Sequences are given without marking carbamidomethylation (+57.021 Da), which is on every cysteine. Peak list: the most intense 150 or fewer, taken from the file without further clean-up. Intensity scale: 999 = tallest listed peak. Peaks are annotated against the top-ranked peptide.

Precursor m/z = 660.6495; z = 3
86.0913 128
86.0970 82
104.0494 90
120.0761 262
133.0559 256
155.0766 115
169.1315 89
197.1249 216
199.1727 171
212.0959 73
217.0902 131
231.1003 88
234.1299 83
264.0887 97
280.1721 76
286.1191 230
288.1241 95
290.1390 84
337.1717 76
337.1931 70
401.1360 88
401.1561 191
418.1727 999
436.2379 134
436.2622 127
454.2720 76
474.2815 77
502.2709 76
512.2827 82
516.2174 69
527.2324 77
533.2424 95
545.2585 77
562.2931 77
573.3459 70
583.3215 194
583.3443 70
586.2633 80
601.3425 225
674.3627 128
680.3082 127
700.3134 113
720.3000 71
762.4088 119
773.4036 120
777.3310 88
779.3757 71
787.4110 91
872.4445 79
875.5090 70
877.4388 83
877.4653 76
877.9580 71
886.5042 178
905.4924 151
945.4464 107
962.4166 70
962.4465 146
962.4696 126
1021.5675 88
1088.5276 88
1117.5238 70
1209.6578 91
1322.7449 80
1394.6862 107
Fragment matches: y_4 = 418.1727, y_6 = 586.2633, y_8 = 700.3134, b_5 = 502.2709, b_6 = 601.3425, b_9 = 872.4445, b_14 = 1394.6862, y_4-NH3 = 401.1561, b_6-H2O = 583.3215, a_6 = 573.3459, int. PSSFN = 533.2424, int. PSSFNF = 680.3082
Putative peptide: FSAPVVPSSFNFGGPAPGMN
P(correct): 0.90
Runners-up: -
Chemical formula: C91H130N22O26S | Calculated mass: 1978.9247 Da | Precursor mass error: +1.0 ppm | Explained intensity: 29% | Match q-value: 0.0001 | Measured neutral mass: 1978.927 Da | Residues the ladder does not order: F1-V5, P7-S9, F10-F12, P15-A16, P17-N20

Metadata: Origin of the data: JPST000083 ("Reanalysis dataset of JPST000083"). Sample source (organism): Homo sapiens. Recorded for this sample: strain: 414C2 induced pluripotent stem cell line; material: cells. Cleaved with trypsin. Measured on TripleTOF 5600.